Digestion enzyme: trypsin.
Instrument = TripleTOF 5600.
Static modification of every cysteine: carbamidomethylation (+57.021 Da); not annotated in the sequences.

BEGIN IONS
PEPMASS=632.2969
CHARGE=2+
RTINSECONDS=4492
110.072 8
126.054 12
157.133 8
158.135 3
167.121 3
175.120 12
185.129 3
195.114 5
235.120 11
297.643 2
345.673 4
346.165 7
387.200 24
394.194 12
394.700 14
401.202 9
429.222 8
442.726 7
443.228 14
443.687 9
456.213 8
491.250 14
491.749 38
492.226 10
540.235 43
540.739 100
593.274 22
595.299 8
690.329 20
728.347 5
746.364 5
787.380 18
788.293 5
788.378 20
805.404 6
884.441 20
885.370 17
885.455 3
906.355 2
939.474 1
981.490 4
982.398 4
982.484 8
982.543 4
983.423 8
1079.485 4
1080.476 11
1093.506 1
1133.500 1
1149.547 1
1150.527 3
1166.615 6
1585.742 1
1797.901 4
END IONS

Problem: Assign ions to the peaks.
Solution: 110.07 Imm-H, 157.13 a2, 158.14 a2 iso1, 175.12 y1, 185.13 b2, 195.11 internal PP, 235.12 internal PH, 345.67 y6-H3PO4 2+, 387.20 y3, 394.19 y7-H3PO4 2+, 442.73 y8-H3PO4 2+, 456.21 y4-H3PO4, 491.25 y9-H3PO4 2+, 540.24 y9 2+, 593.27 y5-H3PO4, 690.33 y6-H3PO4, 787.38 y7-H3PO4, 788.29 y6, 884.44 y8-H3PO4, 885.37 y7, 981.49 y9-H3PO4, 982.40 y8, 1079.49 y9

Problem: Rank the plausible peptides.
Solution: ALPPPPHS(ph)PDR
Assignment confidence: 0.99
Next best: none close

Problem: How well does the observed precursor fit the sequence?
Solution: theoretical_mz=632.2977; error=-1.3 ppm.

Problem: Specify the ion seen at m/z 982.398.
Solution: m/z 982.398 is identified as y8, representing the last 8 residues (PPPHSPDR), charge 1+.